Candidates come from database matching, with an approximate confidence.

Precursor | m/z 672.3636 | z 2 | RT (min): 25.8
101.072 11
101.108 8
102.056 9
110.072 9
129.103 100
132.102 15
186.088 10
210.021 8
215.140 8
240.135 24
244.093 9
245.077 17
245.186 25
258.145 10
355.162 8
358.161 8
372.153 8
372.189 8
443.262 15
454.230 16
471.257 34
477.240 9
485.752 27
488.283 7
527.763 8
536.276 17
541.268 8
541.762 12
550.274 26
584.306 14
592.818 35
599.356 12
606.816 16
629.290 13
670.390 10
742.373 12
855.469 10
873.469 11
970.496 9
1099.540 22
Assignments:
132.10  y1
245.19  y2
873.47  y8
258.15  b2
372.19  b3
471.26  b4
599.36  b5
670.39  b6
855.47  b8
970.50  b9
485.75  b9(2+)
1099.54  b10
550.27  b10(2+)
606.82  b11(2+)
240.14  b2-H2O
355.16  b3-NH3
454.23  b4-NH3
477.24  b9-NH3(2+)
541.27  b10-H2O(2+)
541.76  b10-NH3(2+)
101.11  a1
443.26  a4
186.09  int. GQ
244.09  int. EN
245.08  int. DE
358.16  int. DEL
372.15  int. AGQD
101.07  imm(Q)
102.06  imm(E)
Candidates:
1) KENVKAGQDELL [firm]
Modified residues: none | Chemical formula: C57H98N16O21 | Mass error: +2.5 ppm | Bond coverage: 9 of 11 | Residues whose order the peaks leave open: K1-E2, G7-Q8

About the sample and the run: The sample material stems from Macrostomum lignano. The study identifies the proteins behind temporary adhesion in the flatworm Macrostomum lignano. Adhesive footprints from intact and tail-amputated worms, deglycosylated tail tissue, and lectin PNA pull-downs with blocked-lectin controls were analysed by LC-MS/MS after digestion with different proteases. Conditions of this sample: strain: DV1; material: tail tissue; extract: deglycosylated. The digesting enzyme was Lys-N. Which instrument and fragmentation? Q Exactive and HCD.